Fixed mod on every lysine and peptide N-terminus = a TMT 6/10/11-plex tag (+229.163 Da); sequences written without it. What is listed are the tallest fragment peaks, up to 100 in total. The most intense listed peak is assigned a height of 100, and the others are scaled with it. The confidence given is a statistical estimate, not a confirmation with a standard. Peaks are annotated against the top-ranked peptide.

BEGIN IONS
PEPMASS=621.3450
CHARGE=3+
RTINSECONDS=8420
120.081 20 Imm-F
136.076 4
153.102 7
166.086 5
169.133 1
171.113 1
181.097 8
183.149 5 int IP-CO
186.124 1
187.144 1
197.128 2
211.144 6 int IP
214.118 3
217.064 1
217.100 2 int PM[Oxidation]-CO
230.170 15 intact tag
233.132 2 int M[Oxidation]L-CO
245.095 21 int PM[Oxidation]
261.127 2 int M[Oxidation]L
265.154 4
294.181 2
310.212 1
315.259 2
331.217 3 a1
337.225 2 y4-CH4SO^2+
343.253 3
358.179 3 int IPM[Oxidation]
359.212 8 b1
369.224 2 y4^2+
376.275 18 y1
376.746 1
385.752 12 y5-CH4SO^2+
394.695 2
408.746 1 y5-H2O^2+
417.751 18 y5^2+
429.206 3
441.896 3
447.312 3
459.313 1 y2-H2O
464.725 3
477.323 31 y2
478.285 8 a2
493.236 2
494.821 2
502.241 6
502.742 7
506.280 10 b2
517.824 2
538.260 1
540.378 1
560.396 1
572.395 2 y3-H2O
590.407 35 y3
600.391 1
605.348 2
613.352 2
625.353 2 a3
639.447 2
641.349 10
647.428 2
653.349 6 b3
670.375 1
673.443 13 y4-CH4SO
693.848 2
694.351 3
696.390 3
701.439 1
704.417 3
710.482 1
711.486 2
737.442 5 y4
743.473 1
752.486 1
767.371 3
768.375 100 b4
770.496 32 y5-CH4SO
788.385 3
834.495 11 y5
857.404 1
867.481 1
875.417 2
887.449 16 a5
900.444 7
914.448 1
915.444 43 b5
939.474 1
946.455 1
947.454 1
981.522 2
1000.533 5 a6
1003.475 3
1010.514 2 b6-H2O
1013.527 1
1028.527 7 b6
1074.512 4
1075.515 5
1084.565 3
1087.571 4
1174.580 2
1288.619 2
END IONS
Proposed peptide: EFFDFIPM[Oxidation]LTK
Posterior probability: 0.99
Mods: oxidation on M8 | Theoretical neutral mass: 1861.0101 Da | Mass error: +1.6 ppm | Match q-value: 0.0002 | Protein: Epoxide hydrolase (Jheh3, A0A023SGM0) | Protein positions: 169-179 | Residues whose order the peaks leave open: none

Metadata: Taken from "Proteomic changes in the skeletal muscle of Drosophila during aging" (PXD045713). This one is from Drosophila melanogaster. Sample conditions: run type: fraction series; strain: w1118; material: thorax (skeletal muscle), male; mixed conditions: age 1 week and 8 weeks; fraction: 12. The protein sample was treated with trypsin for digestion. Data were collected with HCD fragmentation on Orbitrap Fusion.